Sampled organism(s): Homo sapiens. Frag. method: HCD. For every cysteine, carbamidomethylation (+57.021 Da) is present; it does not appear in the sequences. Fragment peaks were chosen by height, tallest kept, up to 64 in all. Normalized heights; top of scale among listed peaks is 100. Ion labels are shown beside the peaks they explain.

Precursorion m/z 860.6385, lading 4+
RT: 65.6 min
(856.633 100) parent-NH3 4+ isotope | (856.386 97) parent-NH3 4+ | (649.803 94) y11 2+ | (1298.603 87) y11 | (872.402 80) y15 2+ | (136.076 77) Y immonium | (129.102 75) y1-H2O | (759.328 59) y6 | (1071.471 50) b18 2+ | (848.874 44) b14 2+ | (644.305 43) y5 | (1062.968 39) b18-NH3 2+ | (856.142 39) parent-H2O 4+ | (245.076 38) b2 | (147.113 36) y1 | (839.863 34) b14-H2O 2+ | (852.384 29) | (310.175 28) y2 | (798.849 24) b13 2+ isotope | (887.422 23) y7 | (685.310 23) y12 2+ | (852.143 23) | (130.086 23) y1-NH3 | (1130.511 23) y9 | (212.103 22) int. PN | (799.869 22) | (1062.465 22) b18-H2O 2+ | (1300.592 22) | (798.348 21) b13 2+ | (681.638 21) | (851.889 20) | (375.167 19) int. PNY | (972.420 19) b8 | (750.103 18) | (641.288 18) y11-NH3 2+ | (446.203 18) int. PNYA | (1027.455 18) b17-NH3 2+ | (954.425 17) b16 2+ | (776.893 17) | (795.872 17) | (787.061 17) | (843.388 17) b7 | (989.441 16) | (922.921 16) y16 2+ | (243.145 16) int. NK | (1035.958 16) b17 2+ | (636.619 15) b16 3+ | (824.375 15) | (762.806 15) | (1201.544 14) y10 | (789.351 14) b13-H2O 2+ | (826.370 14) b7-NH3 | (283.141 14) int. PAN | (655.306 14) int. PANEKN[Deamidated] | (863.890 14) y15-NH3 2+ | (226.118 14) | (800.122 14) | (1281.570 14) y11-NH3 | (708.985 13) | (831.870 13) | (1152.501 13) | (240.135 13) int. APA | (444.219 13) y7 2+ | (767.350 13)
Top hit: EDVNKQEEKNEDHTPNYAPANEKN[Deamidated]GNYYK [near certain]
Mods: deamidation on N24; Molecular formula: C146H215N41O56; Calculated monoisotopic mass: 3438.5236 Da; Share of listed intensity explained: 82%; Bonds covered: 15 of 28; From protein: Equatorin (EQTN, Q9NQ60); Protein positions: 35-63; Taxon: Homo sapiens